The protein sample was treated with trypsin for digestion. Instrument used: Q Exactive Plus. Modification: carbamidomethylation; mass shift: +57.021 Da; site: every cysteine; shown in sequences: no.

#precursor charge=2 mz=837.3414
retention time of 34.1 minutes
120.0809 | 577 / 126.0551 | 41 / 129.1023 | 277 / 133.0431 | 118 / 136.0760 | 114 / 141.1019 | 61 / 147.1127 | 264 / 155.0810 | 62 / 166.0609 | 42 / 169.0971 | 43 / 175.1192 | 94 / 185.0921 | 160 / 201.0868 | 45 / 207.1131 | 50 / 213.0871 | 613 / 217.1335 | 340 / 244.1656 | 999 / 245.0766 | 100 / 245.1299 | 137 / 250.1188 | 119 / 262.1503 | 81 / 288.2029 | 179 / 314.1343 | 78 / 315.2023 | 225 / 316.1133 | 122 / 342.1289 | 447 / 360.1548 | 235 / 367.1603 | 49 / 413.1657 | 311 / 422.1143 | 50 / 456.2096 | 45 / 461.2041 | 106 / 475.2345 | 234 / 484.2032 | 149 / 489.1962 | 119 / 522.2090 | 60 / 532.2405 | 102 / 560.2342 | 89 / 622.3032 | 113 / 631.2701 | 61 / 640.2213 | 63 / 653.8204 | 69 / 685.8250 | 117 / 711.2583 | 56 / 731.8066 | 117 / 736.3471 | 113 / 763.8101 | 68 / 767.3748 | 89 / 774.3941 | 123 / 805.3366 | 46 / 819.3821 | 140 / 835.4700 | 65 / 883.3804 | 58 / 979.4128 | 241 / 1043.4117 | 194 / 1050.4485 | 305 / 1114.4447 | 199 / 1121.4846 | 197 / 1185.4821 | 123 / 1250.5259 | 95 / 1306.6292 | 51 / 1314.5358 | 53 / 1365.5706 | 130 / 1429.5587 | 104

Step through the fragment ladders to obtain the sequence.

The 2+ precursor ion, m/z 837.3414, has neutral mass 1672.668 Da.

Beginning at water plus a proton (19.018), read the y ions from the C-terminus:
y1 147.1127: +128.0949 = K
y2 244.1656: +97.0529 = P
y3 315.2023: +71.0367 = A
y4 475.2345: +160.0322 = C(+57.02)
y5 622.3032: +147.0687 = F
y6 736.3471: +114.0439 = N
y7 883.3804: +147.0333 = M(+15.99)
y8 1043.4117: +160.0313 = C(+57.02)
y9 1114.4447: +71.0330 = A
y10 1185.4821: +71.0374 = A
y11 1314.5358: +129.0537 = E
y12 1429.5587: +115.0229 = D
Interval from the last y ion to the full peptide (MH+): 244.12 = perhaps F + P, or L/I + M (order unknown)

b fragments, read from the N-terminus, starting with one proton (1.007):
b2 245.1299: +244.1226 = perhaps F + P, or L/I + M (order unknown)
b3 360.1548: +115.0249 = D
b4 489.1962: +129.0414 = E
b5 560.2342: +71.0380 = A
b6 631.2701: +71.0359 = A

Reading, N- to C-terminus: {244.1226}DEAACM[Oxidation]NFCAPK (unresolved stretches are given as masses).

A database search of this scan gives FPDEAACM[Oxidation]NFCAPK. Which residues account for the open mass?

244.1226: FP, 244.121 by calculation
Its calculated mass is 1672.668 Da, and the precursor gives 1672.668.

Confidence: very strong, 99%
What each peak is:
  147.11 y1 +K
  244.17 y2 +P
  315.20 y3 +A
  475.23 y4 +C
  622.30 y5 +F
  736.35 y6 +N
  883.38 y7 +M[Oxidation]
  1043.41 y8 +C
  522.21 y8++
  1114.44 y9 +A
  1185.48 y10 +A
  1314.54 y11 +E
  1429.56 y12 +D
  763.81 y13++ +P
  245.13 b2 +FP
  360.15 b3 +D
  489.20 b4 +E
  560.23 b5 +A
  631.27 b6 +A
  129.10 y1-H2O
  819.38 y7-CH4SO
  979.41 y8-CH4SO
  1050.45 y9-CH4SO
  1121.48 y10-CH4SO
  1250.53 y11-CH4SO
  731.81 y13-CH4SO++
  217.13 a2
  461.20 a4
  532.24 a5
  141.10 int. AP-CO
  169.10 int. AP
  185.09 int. PD-CO
  201.09 int. EA
  213.09 int. PD
  245.08 int. DE
  316.11 int. DEA
  342.13 int. PDE
  413.17 int. PDEA
  422.11 int. CM[Oxidation]N
  484.20 int. PDEAA
  120.08 imm F
  133.04 imm C(cam)